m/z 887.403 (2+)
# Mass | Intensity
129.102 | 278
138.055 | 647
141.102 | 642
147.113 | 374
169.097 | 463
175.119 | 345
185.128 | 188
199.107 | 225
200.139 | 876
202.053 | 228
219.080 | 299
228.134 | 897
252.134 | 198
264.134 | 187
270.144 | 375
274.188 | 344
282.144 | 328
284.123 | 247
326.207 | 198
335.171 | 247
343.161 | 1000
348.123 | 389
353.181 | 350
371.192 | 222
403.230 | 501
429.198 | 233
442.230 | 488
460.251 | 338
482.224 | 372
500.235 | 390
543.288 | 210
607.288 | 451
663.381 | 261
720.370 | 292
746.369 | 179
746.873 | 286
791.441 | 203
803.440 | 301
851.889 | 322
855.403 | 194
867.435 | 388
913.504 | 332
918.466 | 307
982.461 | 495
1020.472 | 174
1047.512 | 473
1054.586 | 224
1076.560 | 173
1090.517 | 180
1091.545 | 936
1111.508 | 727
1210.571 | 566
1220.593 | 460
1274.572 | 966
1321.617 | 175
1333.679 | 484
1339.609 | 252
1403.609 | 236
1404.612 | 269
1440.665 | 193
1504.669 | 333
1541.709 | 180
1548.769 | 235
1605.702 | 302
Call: APTTEYEDFIM(+15.99)GEVR (99%)
Calculated monoisotopic mass: 1772.7927 Da | Share of listed intensity explained: 52% | Bonds covered: 14 of 14 | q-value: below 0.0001 | Order not fixed by the main ion series: none
Matched peaks: y1 at 175.12 | y2 at 274.19 | y3 at 403.23 | y4 at 460.25 | y5 at 607.29 | y6 at 720.37 | y7 at 867.44 | y8 at 982.46 | y9 at 1111.51 | y10 at 1274.57 | y11 at 1403.61 | y12 at 1504.67 | y13 at 1605.70 | y14(2+) at 851.89 | b2 at 169.10 | b3 at 270.14 | b4 at 371.19 | b5 at 500.24 | y5-CH4SO at 543.29 | y7-CH4SO at 803.44 | y8-CH4SO at 918.47 | y9-CH4SO at 1047.51 | y10-CH4SO at 1210.57 | y11-CH4SO at 1339.61 | y12-CH4SO at 1440.67 | y13-CH4SO at 1541.71 | b3-H2O at 252.13 | b4-H2O at 353.18 | b5-H2O at 482.22 | a2 at 141.10 | precursor-CH4SO(2+) at 855.40 | PTTE internal at 429.20 | y11 13C at 1404.61

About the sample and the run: Proteolysis was carried out with trypsin. Run on Orbitrap Fusion, fragmented with HCD.